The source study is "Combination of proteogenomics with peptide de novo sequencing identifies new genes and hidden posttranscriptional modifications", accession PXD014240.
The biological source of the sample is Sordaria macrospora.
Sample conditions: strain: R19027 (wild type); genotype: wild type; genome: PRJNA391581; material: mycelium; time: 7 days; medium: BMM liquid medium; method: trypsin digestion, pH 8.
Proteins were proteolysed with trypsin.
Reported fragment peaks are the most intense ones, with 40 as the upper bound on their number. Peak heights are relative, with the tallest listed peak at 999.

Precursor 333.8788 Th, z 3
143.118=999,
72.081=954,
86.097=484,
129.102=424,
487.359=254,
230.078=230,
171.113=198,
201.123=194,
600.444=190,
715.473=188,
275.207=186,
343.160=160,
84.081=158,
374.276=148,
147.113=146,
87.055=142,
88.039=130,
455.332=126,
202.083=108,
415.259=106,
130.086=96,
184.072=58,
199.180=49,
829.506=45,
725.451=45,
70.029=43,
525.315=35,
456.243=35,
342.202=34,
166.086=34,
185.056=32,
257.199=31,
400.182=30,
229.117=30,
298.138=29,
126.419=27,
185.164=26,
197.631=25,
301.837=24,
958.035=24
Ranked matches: {"AVNDLLVKK": "confident"}
Precursor error: +2.1 ppm; Explained intensity: 91%; Precursor neutral mass: 998.615 Da; Stretches of unproven order: A1-V2
Fragment matches: 143.118 [a2]; 72.081 [imm. V]; 86.097 [imm. L/I]; 129.102 [y1-H2O]; 487.359 [y4]; 230.078 [int(ND)]; 171.113 [b2]; 201.123 [int(DL-CO)]; 600.444 [y5]; 715.473 [y6]; 275.207 [y2]; 343.160 [int(NDL)]; 84.081 [imm. K-NH3]; 374.276 [y3]; 147.113 [y1]; 87.055 [imm. N]; 88.039 [imm. D]; 202.083 [int(ND-CO)]; 415.259 [y7^2]; 130.086 [y1-NH3]; 829.506 [y7]; 456.243 [int(NDLL)]; 342.202 [int(DLL)]; 257.199 [y2-H2O]; 400.182 [b4]; 229.117 [int(DL)]